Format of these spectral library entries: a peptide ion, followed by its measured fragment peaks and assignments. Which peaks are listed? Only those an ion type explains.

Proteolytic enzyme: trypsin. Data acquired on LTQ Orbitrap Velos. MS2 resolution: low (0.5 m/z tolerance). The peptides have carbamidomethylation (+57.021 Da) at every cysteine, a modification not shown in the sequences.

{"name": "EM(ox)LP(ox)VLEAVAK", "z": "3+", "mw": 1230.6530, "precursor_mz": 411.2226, "Mz": [194.71,201.14,218.01,259.18,315.73,317.12,349.23,358.31,388.19,389.28,421.86,422.84,449.21,458.34,478.39,507.88,517.26,518.25,602.26,603.25,630.36,631.34,697.36,715.35,716.33,729.30,844.43], "intensity": [7,8,12,14,63,31,15,34,100,19,9,28,8,22,23,8,89,25,60,15,57,15,9,19,7,8,8], "assignment": ["y4++","y2-NH3","y2","y5++","y6++","y3","b6-H2O++","b6++","y4","y4 iso1","y8++","b7++","b8-H2O++","b8++","y9++","b9++","y5","y5 iso1","b5","b5 iso1","y6","y6 iso1","b6-H2O","b6","b6 iso1","y7","b7"]}
How sure: fairly high, 85%